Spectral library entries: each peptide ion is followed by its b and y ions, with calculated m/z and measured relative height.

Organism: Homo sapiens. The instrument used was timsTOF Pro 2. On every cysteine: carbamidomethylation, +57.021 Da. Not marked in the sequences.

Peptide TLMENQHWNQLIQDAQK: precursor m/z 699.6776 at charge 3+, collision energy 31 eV
461.235 80 y4
589.294 40 y5
702.378 100 y6
754.884 73 y12++
815.462 13 y7
854.383 76 b7
876.412 40 b14++
876.427 87 y14++
941.947 75 y15++
943.521 46 y8

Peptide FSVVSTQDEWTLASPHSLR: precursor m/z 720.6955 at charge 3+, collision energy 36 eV
235.108 60 b2
334.176 39 b3
491.277 54 y9++
609.347 48 y5
696.379 37 y6
706.352 20 y12++
767.416 100 y7
770.381 40 y13++
820.905 31 y14++
864.410 53 b8
864.421 67 y15++
880.500 48 y8
913.955 46 y16++
963.489 43 y17++
981.548 58 y9
993.452 37 b9
1007.005 72 y18++
1167.627 34 y10
1296.670 3 y11

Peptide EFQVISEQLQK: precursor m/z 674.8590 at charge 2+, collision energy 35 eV
277.118 31 b2
405.177 21 b3
504.245 36 b4
516.314 68 y4
645.357 44 y5
732.389 100 y6
845.473 44 y7
944.541 45 y8
961.463 41 b8
1072.600 47 y9
1074.547 31 b9

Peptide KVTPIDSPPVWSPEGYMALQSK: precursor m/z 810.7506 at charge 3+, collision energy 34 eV
329.218 74 b3
371.211 11 b7++
419.737 72 b8++
468.263 89 b9++
475.287 34 y4
546.325 70 y5
562.276 100 y10++
605.792 68 y11++
610.837 68 b11++
654.353 53 b12++
654.382 71 b6
677.365 64 y6
698.832 6 y12++
702.880 62 b13++
741.414 37 b7
838.467 50 b8
845.419 82 y15++
897.450 50 y8
978.482 48 b18++
1026.492 61 y9
1034.588 56 b10
1051.517 77 y19++
1123.545 63 y10
1210.577 56 y11
1220.667 46 b11
1307.699 63 b12